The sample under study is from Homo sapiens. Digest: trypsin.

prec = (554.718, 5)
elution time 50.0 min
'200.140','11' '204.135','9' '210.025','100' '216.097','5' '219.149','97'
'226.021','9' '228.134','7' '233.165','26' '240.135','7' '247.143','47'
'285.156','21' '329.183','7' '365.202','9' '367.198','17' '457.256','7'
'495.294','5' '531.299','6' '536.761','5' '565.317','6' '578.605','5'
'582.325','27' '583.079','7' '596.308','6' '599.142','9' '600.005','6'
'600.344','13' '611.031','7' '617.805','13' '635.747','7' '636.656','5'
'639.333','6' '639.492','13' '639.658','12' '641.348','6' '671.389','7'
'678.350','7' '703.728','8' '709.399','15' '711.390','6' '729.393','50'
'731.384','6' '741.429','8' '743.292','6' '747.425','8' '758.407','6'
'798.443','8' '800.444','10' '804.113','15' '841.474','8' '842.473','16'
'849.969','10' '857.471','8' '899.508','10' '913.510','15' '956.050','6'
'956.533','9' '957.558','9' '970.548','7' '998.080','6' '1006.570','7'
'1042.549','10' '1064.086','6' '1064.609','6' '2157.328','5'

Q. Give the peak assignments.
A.
* 200.140 = int. NL-CO
* 204.135 = y2
* 216.097 = int. NT
* 219.149 = a2
* 228.134 = int. NL
* 247.143 = b2
* 285.156 = int. IGN
* 329.183 = int. LNT
* 365.202 = y6²⁺
* 367.198 = y3
* 457.256 = y8²⁺
* 495.294 = y4
* 531.299 = b5
* 582.325 = y5
* 600.005 = y16³⁺
* 671.389 = y18³⁺
* 709.399 = y19³⁺
* 711.390 = y6-H2O
* 729.393 = y6
* 758.407 = b7
* 800.444 = y14²⁺
* 804.113 = y22³⁺
* 841.474 = y15-NH3²⁺
* 842.473 = y7
* 849.969 = y15²⁺
* 899.508 = y16²⁺
* 913.510 = y8
* 956.050 = y17²⁺
* 998.080 = y18-NH3²⁺
* 1006.570 = y18²⁺
* 1042.549 = y9

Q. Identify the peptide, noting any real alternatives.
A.
1. VFIGNLNTLVVKKSDVEAIFSKYGK | near certain

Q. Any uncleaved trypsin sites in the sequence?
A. The chain stayed uncut after K12, K13 and K22, which makes 3.

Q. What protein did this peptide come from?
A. Heterogeneous nuclear ribonucleoprotein C-like 1 (HNRNPCL1, O60812), residues 18 to 42; it is shared, with other genes numbering 3.

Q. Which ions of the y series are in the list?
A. y2, y3, y4, y5, y6, y7, y8, y9, y14, y15, y16, y17, y18, y19 and y22.